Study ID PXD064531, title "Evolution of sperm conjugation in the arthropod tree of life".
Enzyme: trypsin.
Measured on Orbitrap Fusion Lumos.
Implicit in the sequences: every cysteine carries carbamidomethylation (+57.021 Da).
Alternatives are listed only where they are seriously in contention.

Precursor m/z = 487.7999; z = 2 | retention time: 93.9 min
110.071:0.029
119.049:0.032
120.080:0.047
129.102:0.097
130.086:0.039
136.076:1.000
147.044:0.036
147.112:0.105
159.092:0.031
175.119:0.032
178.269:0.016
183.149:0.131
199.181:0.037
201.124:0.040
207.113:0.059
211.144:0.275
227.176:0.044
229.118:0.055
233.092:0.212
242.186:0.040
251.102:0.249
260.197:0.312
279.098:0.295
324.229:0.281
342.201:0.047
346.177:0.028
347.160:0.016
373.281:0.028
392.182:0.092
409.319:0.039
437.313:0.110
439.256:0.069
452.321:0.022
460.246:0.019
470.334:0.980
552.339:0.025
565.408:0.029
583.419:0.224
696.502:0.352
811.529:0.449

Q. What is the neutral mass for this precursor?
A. It is 973.585 Da, since (m/z − 1.00728) × 2 gives that value.

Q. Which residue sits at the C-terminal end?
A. Lysine, symbol K.

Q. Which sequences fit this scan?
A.
1. YDLLPILK: firm

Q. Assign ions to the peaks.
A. {"y1-H2O": 129.102, "y1-NH3": 130.086, "imm(Y)": 136.076, "y1": 147.112, "int(LP-CO)": 183.149, "int(LL-CO)": 199.181, "int(DL-CO)": 201.124, "int(LP)": 211.144, "int(LL)": 227.176, "int(DL)": 229.118, "y2-H2O": 242.186, "a2": 251.102, "y2": 260.197, "b2": 279.098, "int(LLP)": 324.229, "int(DLL)": 342.201, "y3": 373.281, "b3": 392.182, "int(LLPI)": 437.313, "int(DLLP)": 439.256, "y4-H2O": 452.321, "y4": 470.334, "y5": 583.419, "y6": 696.502, "y7": 811.529}

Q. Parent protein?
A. Serpin domain-containing protein (g.37780, A0A1B6G9Y1, Cuerna arida), residues 326 to 333 (not unique: other genes encoding it, 3).

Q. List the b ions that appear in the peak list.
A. b2 and b3.